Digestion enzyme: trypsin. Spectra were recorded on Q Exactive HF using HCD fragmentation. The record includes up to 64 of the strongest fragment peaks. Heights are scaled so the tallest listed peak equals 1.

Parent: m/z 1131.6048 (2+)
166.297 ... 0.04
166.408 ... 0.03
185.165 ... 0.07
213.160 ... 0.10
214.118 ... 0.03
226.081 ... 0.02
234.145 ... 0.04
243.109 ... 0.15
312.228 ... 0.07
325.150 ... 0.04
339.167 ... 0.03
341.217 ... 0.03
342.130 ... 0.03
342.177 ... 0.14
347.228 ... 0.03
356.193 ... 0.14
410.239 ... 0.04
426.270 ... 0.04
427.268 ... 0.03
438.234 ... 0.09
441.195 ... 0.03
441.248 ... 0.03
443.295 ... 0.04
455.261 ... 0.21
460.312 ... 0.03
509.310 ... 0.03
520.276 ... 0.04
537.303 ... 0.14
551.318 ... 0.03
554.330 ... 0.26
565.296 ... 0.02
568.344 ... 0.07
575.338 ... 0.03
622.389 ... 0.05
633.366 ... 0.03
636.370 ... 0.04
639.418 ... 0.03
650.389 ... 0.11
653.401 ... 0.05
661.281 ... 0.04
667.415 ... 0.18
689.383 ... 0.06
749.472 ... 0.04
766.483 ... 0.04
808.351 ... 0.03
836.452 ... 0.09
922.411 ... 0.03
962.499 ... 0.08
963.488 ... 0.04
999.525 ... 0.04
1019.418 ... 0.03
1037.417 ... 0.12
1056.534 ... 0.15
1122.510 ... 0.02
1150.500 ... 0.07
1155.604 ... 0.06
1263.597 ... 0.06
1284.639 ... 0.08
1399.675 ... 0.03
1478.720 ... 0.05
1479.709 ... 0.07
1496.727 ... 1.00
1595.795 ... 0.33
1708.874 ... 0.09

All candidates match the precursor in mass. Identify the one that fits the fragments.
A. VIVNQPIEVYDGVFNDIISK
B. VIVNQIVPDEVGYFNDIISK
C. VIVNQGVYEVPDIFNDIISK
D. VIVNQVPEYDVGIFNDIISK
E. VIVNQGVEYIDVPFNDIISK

B, i.e. VIVNQIVPDEVGYFNDIISK. Matched b and y ions per candidate: 11 for A, 19 for B, 11 for C, 12 for D and 11 for E.

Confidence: 0.99
Marked peaks: y13 = 1496.727, y14 = 1595.795, b5 = 554.330, internal IVNQ = 455.261, b6 = 667.415, internal NQ = 243.109, y9 = 1056.534, b5-NH3 = 537.303, internal VNQ = 342.177, internal NQI = 356.193, b6-NH3 = 650.389, b2 = 213.160, y15 = 1708.874, y7 = 836.452, y11 = 1284.639, y13-NH3 = 1479.709, b3 = 312.228, a2 = 185.165, y6 = 689.383, y10 = 1155.604, y13-H2O = 1478.720, b4 = 426.270, b7 = 766.483, y2 = 234.145, internal PDEVGY = 661.281, y3 = 347.228, internal VN = 214.118, internal PDE = 342.130, a6 = 639.418, y4 = 460.312, internal VPDE = 441.195, y5 = 575.338, y12 = 1399.675, internal QIV = 341.217